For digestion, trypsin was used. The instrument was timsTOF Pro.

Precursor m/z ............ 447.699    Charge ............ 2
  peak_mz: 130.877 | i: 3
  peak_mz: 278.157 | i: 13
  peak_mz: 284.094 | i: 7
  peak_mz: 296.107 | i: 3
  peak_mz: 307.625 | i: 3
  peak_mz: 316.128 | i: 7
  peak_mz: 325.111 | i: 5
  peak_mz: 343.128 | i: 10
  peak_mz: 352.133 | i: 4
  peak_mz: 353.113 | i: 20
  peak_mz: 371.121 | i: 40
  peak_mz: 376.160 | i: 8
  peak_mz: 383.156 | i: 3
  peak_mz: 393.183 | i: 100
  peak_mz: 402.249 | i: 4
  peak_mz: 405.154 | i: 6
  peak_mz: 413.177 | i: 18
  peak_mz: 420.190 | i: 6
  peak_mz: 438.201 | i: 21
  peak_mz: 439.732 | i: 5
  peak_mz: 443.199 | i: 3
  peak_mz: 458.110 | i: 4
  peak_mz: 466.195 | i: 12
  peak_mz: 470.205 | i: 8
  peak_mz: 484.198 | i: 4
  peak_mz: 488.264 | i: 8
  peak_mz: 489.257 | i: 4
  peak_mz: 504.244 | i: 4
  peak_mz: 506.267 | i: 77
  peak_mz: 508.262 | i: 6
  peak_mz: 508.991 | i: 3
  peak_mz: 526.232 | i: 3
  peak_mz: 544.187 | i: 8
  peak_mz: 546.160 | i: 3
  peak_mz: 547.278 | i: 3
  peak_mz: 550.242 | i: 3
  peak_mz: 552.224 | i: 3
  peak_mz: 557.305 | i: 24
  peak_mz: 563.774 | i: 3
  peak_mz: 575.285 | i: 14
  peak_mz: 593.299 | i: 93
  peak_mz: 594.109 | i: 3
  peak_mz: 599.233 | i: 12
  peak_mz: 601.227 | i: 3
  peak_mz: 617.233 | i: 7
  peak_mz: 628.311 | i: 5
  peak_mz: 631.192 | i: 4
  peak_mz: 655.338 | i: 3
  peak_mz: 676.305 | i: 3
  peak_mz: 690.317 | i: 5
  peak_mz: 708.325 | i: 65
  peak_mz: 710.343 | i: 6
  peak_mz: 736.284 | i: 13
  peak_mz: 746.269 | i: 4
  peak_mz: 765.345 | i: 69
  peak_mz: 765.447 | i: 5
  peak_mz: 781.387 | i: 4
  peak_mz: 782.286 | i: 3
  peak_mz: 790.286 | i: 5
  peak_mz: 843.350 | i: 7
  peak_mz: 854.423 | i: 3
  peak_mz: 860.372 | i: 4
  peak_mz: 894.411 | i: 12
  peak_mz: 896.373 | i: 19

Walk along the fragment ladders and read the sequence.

Precursor m/z 447.699 at 2+ works out to 893.383 Da neutral mass.

y series | from C-terminus | start H2O + H+ (19.018):
y2 278.157: +259.139 = possibly K + M
y3 393.183: +115.026 = D
y4 506.267: +113.084 = L/I
y5 593.299: +87.032 = S
y6 708.325: +115.026 = D
y7 765.345: +57.020 = G
Step from the last y ion to MH+: 129.05 = E

Combined: EGDSLD(259.139 Da). These steps give only the mass of each gap. Read L as L or I.

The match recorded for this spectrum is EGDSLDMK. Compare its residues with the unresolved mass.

- MK: calculated 259.135, observed 259.139
Calculated mass 893.380 Da; observed 893.383 Da.

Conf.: 0.99
Peak identities: y(2) at 278.157 | y(3) at 393.183 | y(4) at 506.267 | y(5) at 593.299 | y(6) at 708.325 | y(7) at 765.345 | y(3)-NH3 at 376.160 | y(5)-H2O at 575.285 | y(6)-H2O at 690.317 | b(4)-H2O at 371.121 | b(5)-H2O at 484.198 | b(6)-H2O at 599.233